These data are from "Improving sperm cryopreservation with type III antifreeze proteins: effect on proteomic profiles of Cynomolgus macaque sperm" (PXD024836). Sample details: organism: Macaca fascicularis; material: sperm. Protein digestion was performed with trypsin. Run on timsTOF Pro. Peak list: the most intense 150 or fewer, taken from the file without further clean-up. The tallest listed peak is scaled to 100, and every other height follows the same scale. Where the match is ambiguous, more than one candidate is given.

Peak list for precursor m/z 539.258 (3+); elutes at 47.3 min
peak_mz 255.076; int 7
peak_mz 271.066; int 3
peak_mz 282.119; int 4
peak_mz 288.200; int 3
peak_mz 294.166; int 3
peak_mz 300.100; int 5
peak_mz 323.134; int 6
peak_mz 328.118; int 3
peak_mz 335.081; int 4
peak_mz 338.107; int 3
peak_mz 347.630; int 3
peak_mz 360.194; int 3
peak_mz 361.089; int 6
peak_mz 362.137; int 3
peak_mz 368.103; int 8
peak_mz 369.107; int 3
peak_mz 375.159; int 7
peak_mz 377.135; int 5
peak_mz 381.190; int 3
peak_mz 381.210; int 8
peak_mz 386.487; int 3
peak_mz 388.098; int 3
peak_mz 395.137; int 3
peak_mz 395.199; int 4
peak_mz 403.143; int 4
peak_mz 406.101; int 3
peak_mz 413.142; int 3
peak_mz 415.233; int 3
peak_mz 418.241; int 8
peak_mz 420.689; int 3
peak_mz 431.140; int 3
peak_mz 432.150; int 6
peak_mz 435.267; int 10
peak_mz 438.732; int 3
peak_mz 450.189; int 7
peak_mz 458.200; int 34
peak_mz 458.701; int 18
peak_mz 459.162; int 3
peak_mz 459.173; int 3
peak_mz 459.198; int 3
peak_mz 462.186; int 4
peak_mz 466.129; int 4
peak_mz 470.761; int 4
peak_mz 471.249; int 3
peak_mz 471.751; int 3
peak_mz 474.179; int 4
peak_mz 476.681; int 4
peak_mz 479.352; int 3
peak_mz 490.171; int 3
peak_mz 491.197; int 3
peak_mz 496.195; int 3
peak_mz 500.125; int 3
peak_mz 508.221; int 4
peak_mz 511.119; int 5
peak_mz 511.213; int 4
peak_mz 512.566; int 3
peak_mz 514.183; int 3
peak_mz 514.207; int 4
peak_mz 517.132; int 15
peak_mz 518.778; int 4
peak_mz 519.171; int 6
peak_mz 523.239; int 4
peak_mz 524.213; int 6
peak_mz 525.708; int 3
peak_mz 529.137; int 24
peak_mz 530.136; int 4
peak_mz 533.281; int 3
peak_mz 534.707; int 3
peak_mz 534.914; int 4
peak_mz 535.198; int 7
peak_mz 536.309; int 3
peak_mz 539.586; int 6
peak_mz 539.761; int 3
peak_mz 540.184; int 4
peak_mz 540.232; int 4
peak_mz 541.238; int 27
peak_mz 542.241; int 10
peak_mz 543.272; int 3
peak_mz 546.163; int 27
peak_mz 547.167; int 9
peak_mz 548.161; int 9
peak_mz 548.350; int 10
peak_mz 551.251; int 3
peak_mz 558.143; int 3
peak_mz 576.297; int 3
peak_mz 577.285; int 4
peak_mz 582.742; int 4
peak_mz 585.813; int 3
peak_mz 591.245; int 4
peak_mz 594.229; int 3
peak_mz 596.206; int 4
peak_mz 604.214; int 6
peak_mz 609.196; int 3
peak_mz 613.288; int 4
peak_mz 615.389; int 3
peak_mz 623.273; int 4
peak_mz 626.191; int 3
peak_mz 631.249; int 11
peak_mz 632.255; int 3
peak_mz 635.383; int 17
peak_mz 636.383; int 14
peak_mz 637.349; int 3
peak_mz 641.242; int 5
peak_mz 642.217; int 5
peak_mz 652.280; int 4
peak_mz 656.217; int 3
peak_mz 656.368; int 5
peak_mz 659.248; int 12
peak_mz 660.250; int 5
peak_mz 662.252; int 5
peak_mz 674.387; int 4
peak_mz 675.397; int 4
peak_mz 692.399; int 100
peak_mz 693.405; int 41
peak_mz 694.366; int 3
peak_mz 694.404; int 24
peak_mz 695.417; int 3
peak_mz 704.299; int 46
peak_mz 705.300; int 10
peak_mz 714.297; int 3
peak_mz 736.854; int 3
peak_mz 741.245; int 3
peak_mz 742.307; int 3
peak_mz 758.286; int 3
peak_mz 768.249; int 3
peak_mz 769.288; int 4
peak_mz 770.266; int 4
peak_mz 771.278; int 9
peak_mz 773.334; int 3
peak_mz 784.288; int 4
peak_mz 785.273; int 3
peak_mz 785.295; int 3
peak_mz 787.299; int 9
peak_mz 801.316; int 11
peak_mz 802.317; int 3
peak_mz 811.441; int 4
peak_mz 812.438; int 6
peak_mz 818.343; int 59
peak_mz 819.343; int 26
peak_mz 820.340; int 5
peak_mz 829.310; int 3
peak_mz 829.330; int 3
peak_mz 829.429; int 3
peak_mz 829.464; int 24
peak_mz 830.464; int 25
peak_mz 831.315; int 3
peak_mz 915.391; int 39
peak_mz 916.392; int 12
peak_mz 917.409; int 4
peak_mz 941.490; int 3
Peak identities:
y2 +LR: 288.200
y3 +F: 435.267
y4 +L: 548.350
y5 +S: 635.383
y6 +G: 692.399
y7 +H: 829.464
y7++: 415.233
b3 +GE(-18.01)M: 300.100
b4 +M: 431.140
b5 +D: 546.163
b6 +L: 659.248
b7 +Q: 787.299
b9++ +HG: 491.197
b10++ +S: 534.707
b11++ +L: 591.245
y3-NH3: 418.241
y6-H2O: 674.387
y7-H2O: 811.441
y7-NH3: 812.438
b6-H2O: 641.242
b7-H2O: 769.288
b7-NH3: 770.266
b10-H2O++: 525.708
b11-NH3++: 582.742
a4: 403.143
a6: 631.249
internal HGS: 282.119
internal HGSL: 395.199
b5 isotope: 547.167
a6 isotope: 632.255
b6 isotope: 660.250
y6 isotope: 693.405
y6 2nd isotope: 694.404
y7 isotope: 830.464
Putative IDs:
- GE(-18.01)MMDLQHGSLFLR	moderate, 65%
- GEMMD(-18.01)LQHGSLFLR	very low, 15%
The doubt is over which residue is modified.